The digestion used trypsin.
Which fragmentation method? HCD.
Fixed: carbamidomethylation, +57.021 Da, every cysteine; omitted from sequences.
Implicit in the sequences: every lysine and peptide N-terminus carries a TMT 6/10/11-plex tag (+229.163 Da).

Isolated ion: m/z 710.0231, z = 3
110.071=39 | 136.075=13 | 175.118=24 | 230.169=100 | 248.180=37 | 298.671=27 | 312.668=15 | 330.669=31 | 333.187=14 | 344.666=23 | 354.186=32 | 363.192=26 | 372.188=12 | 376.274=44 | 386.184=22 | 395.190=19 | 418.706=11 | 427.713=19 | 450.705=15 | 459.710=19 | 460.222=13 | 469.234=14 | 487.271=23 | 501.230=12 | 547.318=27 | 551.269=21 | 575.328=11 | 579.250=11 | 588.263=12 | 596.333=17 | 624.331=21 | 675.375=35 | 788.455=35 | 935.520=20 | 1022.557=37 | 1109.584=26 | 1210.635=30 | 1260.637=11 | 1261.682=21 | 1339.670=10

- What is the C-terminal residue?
  Arginine, symbol R.

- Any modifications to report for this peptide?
  Yes, it bears oxidation on M1.

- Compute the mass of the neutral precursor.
  Evaluating 3 × (m/z − 1.00728) gives 2127.047 Da.

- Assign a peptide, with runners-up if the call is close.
  M(ox)SSHTETSSFLQTLTGR
Conf.: 99%
Other candidates: none

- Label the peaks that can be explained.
  110.071  Imm-H
175.118  y(1)
230.169  whole tag
333.187  y(3)
344.666  b(4)++
386.184  b(5)-H2O++
395.190  b(5)++
450.705  b(6)-H2O++
459.710  b(6)++
487.271  b(3)-CH4SO
501.230  b(7)-H2O++
547.318  y(5)
551.269  b(3)
588.263  b(9)-H2O++
624.331  b(4)-CH4SO
675.375  y(6)
788.455  y(7)
935.520  y(8)
1022.557  y(9)
1109.584  y(10)
1210.635  y(11)
1339.670  y(12)

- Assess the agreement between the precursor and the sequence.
  Theoretical m/z = 710.0229, thus error = +0.3 ppm.